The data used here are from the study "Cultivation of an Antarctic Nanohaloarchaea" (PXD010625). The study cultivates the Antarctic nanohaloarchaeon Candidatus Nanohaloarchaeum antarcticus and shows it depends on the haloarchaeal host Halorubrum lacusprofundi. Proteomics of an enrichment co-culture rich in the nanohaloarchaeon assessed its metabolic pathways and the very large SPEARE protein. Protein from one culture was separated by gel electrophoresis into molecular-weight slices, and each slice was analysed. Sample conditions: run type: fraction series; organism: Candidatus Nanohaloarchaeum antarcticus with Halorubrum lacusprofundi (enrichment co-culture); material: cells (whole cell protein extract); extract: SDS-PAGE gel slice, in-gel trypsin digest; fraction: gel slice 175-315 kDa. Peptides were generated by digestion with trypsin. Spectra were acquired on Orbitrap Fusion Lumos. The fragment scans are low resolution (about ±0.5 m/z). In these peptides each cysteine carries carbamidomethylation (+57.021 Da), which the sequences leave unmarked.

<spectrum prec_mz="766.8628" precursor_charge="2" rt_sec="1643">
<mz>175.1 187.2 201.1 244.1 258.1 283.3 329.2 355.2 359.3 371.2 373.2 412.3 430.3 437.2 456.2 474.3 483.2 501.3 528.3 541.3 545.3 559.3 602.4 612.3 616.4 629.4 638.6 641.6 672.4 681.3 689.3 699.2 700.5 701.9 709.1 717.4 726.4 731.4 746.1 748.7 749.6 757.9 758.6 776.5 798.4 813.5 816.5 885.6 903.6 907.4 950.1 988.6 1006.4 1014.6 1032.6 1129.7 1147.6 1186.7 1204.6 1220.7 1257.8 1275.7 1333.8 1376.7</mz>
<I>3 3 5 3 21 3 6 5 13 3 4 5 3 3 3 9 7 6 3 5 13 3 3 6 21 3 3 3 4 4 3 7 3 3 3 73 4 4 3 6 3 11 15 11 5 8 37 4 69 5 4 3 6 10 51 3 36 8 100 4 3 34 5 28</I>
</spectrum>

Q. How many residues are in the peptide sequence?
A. Its length is 16 residues.

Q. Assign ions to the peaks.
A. y1 175.1, y3 359.3, y4 474.3, y5 545.3, y6 616.4, y7 717.4, y8 816.5, y9 903.6, y10 1032.6, y11 1147.6, y12 1204.6, y13 1275.7, y15^2 731.4, b3 258.1, b4 329.2, b6 501.3, b11 988.6, y4-H2O 456.2, y5-NH3 528.3, y7-NH3 700.5, y9-H2O 885.6, y10-H2O 1014.6, y11-H2O 1129.7, y12-H2O 1186.7, y13-H2O 1257.8, b6-H2O 483.2, b7-H2O 612.3, b9-H2O 798.4, a7 602.4, p-H2O^2 757.9

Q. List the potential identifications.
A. AGEAGDESVTAADLAR, confident

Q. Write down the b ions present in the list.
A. b3, b4, b6 and b11.

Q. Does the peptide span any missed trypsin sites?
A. It has none.

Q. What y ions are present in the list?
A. y1, y3, y4, y5, y6, y7, y8, y9, y10, y11, y12, y13 and y15.